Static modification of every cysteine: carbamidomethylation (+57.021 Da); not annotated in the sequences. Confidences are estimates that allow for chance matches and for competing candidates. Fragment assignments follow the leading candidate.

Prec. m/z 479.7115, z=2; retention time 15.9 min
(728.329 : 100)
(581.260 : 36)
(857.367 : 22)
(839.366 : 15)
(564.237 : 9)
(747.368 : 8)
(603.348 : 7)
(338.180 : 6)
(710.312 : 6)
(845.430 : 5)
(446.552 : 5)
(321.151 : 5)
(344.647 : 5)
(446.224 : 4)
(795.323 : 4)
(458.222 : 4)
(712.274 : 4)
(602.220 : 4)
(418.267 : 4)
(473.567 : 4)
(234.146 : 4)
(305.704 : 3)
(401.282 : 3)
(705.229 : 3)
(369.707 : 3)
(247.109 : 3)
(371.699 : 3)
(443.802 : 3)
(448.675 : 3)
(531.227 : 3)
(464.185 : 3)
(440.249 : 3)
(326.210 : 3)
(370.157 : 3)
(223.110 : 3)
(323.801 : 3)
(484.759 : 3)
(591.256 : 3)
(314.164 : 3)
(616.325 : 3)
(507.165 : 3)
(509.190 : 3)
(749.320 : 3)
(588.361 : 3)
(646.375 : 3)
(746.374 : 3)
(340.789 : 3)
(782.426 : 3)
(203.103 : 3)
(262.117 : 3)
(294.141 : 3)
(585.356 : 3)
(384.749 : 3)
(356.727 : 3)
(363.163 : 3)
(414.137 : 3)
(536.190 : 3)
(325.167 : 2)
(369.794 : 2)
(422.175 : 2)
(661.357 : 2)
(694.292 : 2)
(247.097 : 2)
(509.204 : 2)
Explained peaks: 203.10 is a2 | 262.12 is internal-FN | 321.15 is y2-NH3 | 338.18 is y2 | 564.24 is y4-NH3 | 581.26 is y4 | 710.31 is y5-H2O | 728.33 is y5 | 839.37 is y6-H2O | 857.37 is y6
Rank 1: TEFNEYR
Reliability: 98%
Chemical formula: C42H59N11O15
Calculated mass: 957.4192 Da
Precursor error: -11.2 ppm
Explained intensity: 54%
Cleavages seen: 4 of 6
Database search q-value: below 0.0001
Protein: PIWIL3 (PIWIL3, E1B838)
Protein positions: 265-271
Protein's organism: Bos taurus
Neutral mass: 957.408 Da

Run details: The biological source of the sample is Bos taurus. Proteolytic enzyme: trypsin. Source instrument: timsTOF.